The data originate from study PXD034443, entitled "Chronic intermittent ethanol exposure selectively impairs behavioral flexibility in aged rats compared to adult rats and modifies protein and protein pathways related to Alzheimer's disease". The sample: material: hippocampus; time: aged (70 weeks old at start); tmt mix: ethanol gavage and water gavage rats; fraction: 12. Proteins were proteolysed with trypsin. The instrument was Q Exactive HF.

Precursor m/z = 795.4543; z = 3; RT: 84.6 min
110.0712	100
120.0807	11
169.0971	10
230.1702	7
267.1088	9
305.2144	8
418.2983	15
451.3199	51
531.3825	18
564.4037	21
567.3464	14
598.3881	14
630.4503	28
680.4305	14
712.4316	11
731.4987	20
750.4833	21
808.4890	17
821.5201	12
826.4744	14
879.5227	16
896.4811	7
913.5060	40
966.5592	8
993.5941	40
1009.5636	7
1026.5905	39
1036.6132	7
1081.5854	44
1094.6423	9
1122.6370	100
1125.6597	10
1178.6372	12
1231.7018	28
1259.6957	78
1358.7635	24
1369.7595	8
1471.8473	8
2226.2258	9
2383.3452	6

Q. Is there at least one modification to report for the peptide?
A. Yes. To report: a TMTpro tag on the N-terminus and a TMTpro tag on K15.

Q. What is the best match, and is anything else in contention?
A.
1) (+304.21)-LIVTFDEHVISNNFK(+304.21) (prob. 99%)

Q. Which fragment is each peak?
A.
- immonium H, 110.0712
- immonium F, 120.0807
- int(EH), 267.1088
- intact tag, 305.2144
- b1, 418.2983
- y1, 451.3199
- b2, 531.3825
- y2, 598.3881
- b3, 630.4503
- y3, 712.4316
- b4, 731.4987
- y4, 826.4744
- y5-NH3, 896.4811
- y5, 913.5060
- b6, 993.5941
- y6-NH3, 1009.5636
- y6, 1026.5905
- a7, 1094.6423
- b7, 1122.6370
- y7, 1125.6597
- a8, 1231.7018
- b8, 1259.6957
- b9, 1358.7635
- b10, 1471.8473

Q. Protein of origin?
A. Rap1 GTPase-activating protein (Rap1gap, A0A8I5ZN32), residues 244 to 258.

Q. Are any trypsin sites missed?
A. None present.